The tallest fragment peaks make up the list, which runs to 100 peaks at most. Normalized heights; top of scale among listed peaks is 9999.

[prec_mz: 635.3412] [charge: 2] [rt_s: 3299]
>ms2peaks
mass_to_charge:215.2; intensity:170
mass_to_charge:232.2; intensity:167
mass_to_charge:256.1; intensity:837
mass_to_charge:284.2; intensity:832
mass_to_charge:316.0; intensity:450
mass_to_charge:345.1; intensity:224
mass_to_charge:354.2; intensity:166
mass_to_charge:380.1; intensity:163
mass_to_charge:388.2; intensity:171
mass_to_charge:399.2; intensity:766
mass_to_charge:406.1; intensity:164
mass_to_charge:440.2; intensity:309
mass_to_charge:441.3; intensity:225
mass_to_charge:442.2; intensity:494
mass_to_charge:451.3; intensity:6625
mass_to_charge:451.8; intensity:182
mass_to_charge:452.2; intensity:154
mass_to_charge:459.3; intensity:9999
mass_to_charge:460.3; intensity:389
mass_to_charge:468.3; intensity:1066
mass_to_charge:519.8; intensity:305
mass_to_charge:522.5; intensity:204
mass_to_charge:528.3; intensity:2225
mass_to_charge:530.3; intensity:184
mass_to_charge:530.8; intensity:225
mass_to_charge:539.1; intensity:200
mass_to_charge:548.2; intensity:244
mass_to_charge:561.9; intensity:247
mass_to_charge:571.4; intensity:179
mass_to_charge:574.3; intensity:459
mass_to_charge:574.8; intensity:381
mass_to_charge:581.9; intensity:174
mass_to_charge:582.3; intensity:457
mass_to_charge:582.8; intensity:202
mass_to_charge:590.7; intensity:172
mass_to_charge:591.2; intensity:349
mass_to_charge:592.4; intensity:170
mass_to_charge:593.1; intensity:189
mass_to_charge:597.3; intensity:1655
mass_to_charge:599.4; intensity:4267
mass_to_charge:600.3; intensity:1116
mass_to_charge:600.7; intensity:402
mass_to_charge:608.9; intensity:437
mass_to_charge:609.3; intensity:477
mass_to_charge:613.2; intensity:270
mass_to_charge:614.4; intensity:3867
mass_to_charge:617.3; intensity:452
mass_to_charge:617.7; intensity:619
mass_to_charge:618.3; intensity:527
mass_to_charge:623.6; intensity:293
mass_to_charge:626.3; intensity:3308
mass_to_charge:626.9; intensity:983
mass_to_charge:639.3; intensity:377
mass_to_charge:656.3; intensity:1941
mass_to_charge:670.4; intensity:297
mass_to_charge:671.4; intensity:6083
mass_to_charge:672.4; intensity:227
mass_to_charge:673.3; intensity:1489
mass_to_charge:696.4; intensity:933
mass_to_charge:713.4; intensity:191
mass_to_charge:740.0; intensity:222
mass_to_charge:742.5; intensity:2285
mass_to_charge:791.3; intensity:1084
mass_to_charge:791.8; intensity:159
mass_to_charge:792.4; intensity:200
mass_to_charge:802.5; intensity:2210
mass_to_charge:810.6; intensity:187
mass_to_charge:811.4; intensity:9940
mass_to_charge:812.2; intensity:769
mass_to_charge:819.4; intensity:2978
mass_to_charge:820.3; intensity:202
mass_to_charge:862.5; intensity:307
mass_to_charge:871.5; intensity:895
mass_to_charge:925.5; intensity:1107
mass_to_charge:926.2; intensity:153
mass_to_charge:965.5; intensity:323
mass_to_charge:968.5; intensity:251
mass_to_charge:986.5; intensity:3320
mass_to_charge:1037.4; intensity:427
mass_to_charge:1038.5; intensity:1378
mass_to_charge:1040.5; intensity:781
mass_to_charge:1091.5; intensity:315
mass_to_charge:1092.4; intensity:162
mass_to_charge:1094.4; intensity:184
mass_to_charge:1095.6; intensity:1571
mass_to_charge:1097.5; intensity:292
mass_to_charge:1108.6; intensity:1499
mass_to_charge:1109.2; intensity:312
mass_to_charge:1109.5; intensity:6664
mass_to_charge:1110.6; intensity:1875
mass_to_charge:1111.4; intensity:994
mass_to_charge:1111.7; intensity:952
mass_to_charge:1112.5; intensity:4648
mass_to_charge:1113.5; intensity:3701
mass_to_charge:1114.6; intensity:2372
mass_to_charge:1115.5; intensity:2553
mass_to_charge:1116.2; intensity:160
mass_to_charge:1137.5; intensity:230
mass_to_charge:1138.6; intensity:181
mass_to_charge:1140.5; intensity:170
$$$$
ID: (+304.21)-YEVDNLGR
Posterior probability: 0.99
Mods: a TMTpro tag on the N-terminus
Monoisotopic mass: 1268.6686 Da
Share of listed intensity explained: 33%
Peak annotations: 345.1 (y3); 440.2 (a1); 442.2 (y4-NH3); 459.3 (y4); 460.3 (y4 M+1); 468.3 (b1); 574.3 (y5); 597.3 (b2); 626.3 (parent-H2O++); 656.3 (y6-NH3); 673.3 (y6); 696.4 (b3); 802.5 (y7); 811.4 (b4); 812.2 (b4 M+1); 925.5 (b5); 1038.5 (b6); 1095.6 (b7)

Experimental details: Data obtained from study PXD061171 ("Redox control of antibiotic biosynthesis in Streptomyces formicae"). The sample is from Streptomyces formicae. Sample details: material: whole-cell biomass; medium: SFM agar; time: 5 days growth. Peptides were produced with trypsin as the protease. The peptide ions were fragmented by CID; the mass spectrometer was Orbitrap Eclipse. MS2 resolution: low (0.5 m/z tolerance).